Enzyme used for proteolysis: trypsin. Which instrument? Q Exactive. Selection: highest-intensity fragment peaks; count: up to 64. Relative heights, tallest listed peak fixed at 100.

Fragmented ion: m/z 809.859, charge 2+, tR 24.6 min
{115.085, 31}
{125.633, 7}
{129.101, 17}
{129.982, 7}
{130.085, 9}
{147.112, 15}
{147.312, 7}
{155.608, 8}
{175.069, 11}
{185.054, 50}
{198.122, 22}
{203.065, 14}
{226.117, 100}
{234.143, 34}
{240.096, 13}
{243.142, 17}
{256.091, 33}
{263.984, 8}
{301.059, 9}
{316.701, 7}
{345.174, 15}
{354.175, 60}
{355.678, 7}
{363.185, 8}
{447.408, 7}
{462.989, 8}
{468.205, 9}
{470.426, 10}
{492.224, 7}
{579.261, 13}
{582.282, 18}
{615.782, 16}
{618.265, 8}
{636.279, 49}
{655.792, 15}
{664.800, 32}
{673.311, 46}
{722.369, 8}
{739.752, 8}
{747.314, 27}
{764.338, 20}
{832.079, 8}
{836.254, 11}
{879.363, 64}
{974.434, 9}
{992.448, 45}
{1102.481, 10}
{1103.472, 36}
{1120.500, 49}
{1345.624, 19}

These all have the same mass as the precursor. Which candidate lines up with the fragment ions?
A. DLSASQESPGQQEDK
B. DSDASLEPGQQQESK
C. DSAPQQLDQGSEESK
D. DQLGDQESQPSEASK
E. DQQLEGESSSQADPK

Option C, DSAPQQLDQGSEESK. The number of matched b and y ions is 1 for A, 4 for B, 13 for C, 2 for D and 1 for E.

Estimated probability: 0.99
Labelled peaks: {"PQ internal": 226.117, "y8": 879.363, "PQQ internal": 354.175, "b2-18": 185.054, "y6": 636.279, "y10": 1120.500, "y12(2+)": 673.311, "y9": 992.448, "y10-17": 1103.472, "y2": 234.143, "b3-18": 256.091, "y12-17(2+)": 664.800, "y7-17": 747.314, "PQ-28 internal": 198.122, "y7": 764.338, "y12": 1345.624, "PQQLD internal": 582.282, "y1-18": 129.101, "y11-18(2+)": 615.782, "y1": 147.112, "y3-18": 345.174, "b2": 203.065, "y5": 579.261, "a2": 175.069, "y9-18": 974.434, "y1-17": 130.085, "y3": 363.185, "y6-18": 618.265, "y4": 492.224}